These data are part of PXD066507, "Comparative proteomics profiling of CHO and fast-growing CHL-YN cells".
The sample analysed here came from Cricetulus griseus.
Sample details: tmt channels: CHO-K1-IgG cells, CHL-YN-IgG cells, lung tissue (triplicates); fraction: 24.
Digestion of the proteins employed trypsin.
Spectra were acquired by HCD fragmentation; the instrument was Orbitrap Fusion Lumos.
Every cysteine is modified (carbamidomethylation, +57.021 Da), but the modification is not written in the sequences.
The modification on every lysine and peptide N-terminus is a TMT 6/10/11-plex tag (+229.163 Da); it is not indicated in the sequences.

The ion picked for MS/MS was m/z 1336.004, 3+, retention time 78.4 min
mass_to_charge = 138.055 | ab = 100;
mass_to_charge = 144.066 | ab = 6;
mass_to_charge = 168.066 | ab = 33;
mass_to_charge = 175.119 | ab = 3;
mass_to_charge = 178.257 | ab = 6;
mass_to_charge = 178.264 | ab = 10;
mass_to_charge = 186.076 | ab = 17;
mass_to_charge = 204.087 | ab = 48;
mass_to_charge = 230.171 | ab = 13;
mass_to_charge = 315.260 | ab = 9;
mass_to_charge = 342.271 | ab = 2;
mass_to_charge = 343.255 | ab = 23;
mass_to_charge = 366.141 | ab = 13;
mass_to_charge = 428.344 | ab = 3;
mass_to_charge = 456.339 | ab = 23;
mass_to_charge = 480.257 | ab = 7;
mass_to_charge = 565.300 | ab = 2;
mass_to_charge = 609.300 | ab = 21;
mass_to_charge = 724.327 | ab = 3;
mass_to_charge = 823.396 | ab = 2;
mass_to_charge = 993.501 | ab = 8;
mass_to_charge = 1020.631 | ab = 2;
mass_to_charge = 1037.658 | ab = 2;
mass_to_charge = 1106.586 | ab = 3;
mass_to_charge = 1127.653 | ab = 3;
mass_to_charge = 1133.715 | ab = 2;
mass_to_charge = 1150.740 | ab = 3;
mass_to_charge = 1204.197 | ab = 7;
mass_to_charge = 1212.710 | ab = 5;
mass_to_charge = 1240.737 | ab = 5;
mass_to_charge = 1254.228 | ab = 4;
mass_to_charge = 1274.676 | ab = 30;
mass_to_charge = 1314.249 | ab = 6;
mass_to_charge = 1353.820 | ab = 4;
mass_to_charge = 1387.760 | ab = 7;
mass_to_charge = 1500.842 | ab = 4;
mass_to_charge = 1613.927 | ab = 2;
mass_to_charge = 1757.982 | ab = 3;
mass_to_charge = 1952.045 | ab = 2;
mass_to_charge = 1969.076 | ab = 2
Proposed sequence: ILPNGSLLLPAIGIVDEGTFR carrying about 1582 Da of N-glycan of unsettled composition
Estimated probability: 0.90
Precursor neutral mass: 4004.990 Da
Matched peaks:
mass_to_charge = 138.055 | ab = 100 | annotation = HexNAc fragment;
mass_to_charge = 144.066 | ab = 6 | annotation = HexNAc fragment;
mass_to_charge = 168.066 | ab = 33 | annotation = HexNAc-2H2O;
mass_to_charge = 175.119 | ab = 3 | annotation = y1;
mass_to_charge = 178.257 | ab = 6 | annotation = unassigned;
mass_to_charge = 178.264 | ab = 10 | annotation = unassigned;
mass_to_charge = 186.076 | ab = 17 | annotation = HexNAc-H2O;
mass_to_charge = 204.087 | ab = 48 | annotation = HexNAc;
mass_to_charge = 230.171 | ab = 13 | annotation = intact tag;
mass_to_charge = 315.260 | ab = 9 | annotation = a1;
mass_to_charge = 342.271 | ab = 2 | annotation = unassigned;
mass_to_charge = 343.255 | ab = 23 | annotation = b1;
mass_to_charge = 366.141 | ab = 13 | annotation = HexHexNAc;
mass_to_charge = 428.344 | ab = 3 | annotation = a2;
mass_to_charge = 456.339 | ab = 23 | annotation = b2;
mass_to_charge = 480.257 | ab = 7 | annotation = y4;
mass_to_charge = 565.300 | ab = 2 | annotation = unassigned;
mass_to_charge = 609.300 | ab = 21 | annotation = y5;
mass_to_charge = 724.327 | ab = 3 | annotation = y6;
mass_to_charge = 823.396 | ab = 2 | annotation = y7;
mass_to_charge = 993.501 | ab = 8 | annotation = y9;
mass_to_charge = 1020.631 | ab = 2 | annotation = b8-NH3;
mass_to_charge = 1037.658 | ab = 2 | annotation = b8;
mass_to_charge = 1106.586 | ab = 3 | annotation = y10;
mass_to_charge = 1127.653 | ab = 3 | annotation = unassigned;
mass_to_charge = 1133.715 | ab = 2 | annotation = b9-NH3;
mass_to_charge = 1150.740 | ab = 3 | annotation = b9;
mass_to_charge = 1204.197 | ab = 7 | annotation = unassigned;
mass_to_charge = 1212.710 | ab = 5 | annotation = Y0++;
mass_to_charge = 1240.737 | ab = 5 | annotation = unassigned;
mass_to_charge = 1254.228 | ab = 4 | annotation = unassigned;
mass_to_charge = 1274.676 | ab = 30 | annotation = y12;
mass_to_charge = 1314.249 | ab = 6 | annotation = Y1++;
mass_to_charge = 1353.820 | ab = 4 | annotation = unassigned;
mass_to_charge = 1387.760 | ab = 7 | annotation = y13;
mass_to_charge = 1500.842 | ab = 4 | annotation = y14;
mass_to_charge = 1613.927 | ab = 2 | annotation = y15;
mass_to_charge = 1757.982 | ab = 3 | annotation = y17;
mass_to_charge = 1952.045 | ab = 2 | annotation = y19-NH3;
mass_to_charge = 1969.076 | ab = 2 | annotation = y19